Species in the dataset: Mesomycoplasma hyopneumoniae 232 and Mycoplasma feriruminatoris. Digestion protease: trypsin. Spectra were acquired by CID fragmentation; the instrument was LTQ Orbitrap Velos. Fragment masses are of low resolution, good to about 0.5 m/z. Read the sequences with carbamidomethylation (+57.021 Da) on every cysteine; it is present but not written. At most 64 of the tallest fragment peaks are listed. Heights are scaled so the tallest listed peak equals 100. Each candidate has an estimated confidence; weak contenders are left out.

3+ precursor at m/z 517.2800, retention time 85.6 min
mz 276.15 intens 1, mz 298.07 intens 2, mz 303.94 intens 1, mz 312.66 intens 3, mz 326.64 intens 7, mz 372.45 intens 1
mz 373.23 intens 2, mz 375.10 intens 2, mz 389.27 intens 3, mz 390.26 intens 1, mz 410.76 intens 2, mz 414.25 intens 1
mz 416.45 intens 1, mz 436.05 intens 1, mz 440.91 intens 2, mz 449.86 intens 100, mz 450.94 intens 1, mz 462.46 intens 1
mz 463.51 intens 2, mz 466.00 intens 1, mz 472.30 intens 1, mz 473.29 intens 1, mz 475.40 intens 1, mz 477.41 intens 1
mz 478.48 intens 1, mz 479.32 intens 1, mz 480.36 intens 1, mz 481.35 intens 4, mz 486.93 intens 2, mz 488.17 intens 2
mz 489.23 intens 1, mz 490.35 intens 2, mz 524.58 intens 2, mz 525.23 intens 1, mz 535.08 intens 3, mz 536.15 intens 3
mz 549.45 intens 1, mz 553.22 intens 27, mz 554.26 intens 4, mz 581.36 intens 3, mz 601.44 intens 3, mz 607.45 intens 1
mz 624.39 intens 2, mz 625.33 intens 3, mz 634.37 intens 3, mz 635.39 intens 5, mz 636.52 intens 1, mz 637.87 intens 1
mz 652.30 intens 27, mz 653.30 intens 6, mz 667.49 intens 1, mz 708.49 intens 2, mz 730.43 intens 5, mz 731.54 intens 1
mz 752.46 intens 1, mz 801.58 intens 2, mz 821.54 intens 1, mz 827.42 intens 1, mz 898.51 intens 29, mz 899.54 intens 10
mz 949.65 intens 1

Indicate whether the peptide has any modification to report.
No, none.

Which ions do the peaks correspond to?
389.27,y3
601.44,y5
730.43,y6
898.51,y8
449.86,y8++
553.22,b4
652.30,b5
375.10,b6++
440.91,y8-H2O++
634.37,b5-H2O
554.26,b4 iso1
653.30,b5 iso1
731.54,y6 iso1
899.54,y8 iso1

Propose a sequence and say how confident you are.
#1 QFNYVPAEVLIEK	0.99

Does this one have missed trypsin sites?
The peptide contains none.

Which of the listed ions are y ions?
y3, y5, y6 and y8.